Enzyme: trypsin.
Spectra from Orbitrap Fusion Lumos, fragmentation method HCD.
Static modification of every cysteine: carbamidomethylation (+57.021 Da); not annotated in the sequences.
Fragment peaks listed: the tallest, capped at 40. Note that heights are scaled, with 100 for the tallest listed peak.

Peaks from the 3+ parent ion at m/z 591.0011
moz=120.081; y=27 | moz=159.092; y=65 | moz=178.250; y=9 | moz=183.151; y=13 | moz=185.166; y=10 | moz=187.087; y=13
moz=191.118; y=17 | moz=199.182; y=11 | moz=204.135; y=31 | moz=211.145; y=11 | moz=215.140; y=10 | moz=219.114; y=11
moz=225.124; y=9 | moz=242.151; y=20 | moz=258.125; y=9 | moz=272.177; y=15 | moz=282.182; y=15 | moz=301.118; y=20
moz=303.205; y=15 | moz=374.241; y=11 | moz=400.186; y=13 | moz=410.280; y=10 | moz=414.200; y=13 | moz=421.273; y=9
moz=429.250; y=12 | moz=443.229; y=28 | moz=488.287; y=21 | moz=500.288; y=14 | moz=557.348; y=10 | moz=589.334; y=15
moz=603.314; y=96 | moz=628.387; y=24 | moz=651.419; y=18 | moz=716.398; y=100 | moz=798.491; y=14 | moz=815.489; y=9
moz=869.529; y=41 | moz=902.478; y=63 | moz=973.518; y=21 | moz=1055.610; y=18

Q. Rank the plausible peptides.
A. LQKPIAFAWIDNAVGK (prob. 99%)

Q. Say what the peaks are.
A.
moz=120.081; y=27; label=imm F | moz=159.092; y=65; label=imm W | moz=178.250; y=9; label=? | moz=183.151; y=13; label=int PI-28 | moz=185.166; y=10; label=? | moz=187.087; y=13; label=?
moz=191.118; y=17; label=int AF-28 | moz=199.182; y=11; label=? | moz=204.135; y=31; label=y2 | moz=211.145; y=11; label=int PI | moz=215.140; y=10; label=? | moz=219.114; y=11; label=int AF
moz=225.124; y=9; label=b2-17 | moz=242.151; y=20; label=b2 | moz=258.125; y=9; label=int AW | moz=272.177; y=15; label=? | moz=282.182; y=15; label=b5-17^2 | moz=301.118; y=20; label=int DNA
moz=303.205; y=15; label=y3 | moz=374.241; y=11; label=y4 | moz=400.186; y=13; label=int DNAV | moz=410.280; y=10; label=int KPIA | moz=414.200; y=13; label=int IDNA | moz=421.273; y=9; label=?
moz=429.250; y=12; label=int PIAF | moz=443.229; y=28; label=y8-17^2 | moz=488.287; y=21; label=y5 | moz=500.288; y=14; label=int PIAFA | moz=557.348; y=10; label=? | moz=589.334; y=15; label=?
moz=603.314; y=96; label=y6 | moz=628.387; y=24; label=? | moz=651.419; y=18; label=b6 | moz=716.398; y=100; label=y7 | moz=798.491; y=14; label=b7 | moz=815.489; y=9; label=?
moz=869.529; y=41; label=b8 | moz=902.478; y=63; label=y8 | moz=973.518; y=21; label=y9 | moz=1055.610; y=18; label=b9